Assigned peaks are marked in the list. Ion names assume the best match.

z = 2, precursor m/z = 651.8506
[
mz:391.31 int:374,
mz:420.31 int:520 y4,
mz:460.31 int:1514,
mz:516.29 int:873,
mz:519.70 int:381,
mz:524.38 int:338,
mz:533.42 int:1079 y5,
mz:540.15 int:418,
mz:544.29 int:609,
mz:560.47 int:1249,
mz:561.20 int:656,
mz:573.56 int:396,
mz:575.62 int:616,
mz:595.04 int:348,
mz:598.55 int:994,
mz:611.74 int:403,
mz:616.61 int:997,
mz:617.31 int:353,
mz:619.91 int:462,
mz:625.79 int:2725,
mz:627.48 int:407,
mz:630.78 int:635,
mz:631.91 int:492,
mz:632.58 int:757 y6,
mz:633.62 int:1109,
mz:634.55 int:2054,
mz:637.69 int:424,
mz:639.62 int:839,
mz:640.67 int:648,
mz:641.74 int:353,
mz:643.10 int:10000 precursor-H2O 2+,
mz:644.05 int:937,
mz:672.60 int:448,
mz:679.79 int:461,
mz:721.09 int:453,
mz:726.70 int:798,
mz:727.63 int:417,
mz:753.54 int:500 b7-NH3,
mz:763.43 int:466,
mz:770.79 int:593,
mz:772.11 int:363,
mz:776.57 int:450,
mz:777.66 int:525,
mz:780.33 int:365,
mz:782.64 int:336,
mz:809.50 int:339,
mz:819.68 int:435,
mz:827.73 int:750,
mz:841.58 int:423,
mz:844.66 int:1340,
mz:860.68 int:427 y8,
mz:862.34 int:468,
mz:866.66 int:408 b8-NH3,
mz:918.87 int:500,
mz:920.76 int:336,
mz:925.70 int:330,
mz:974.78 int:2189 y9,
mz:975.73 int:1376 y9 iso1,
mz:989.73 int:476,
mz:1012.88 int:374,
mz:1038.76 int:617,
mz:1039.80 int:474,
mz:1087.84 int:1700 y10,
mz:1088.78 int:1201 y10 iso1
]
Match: NTLNDLVIESGK - confident, 99%
Molecular formula: C55H95N15O21
Calculated monoisotopic mass: 1301.6827 Da
Matched intensity: 37%
Bonds covered: 6 of 11
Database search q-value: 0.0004
Taxon: Selaginella moellendorffii
Observed mass: 1301.687 Da

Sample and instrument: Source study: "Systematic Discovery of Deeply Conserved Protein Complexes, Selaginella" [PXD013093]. The origin of the sample is Selaginella moellendorffii. Recorded for this sample: run type: fraction series; material: green tissue; extract: native protein extract, size exclusion chromatography; fraction: SEC fraction 30. Proteolysis: trypsin. The spectra were recorded on Orbitrap Fusion Lumos. Fragment masses are of low resolution, good to about 0.5 m/z.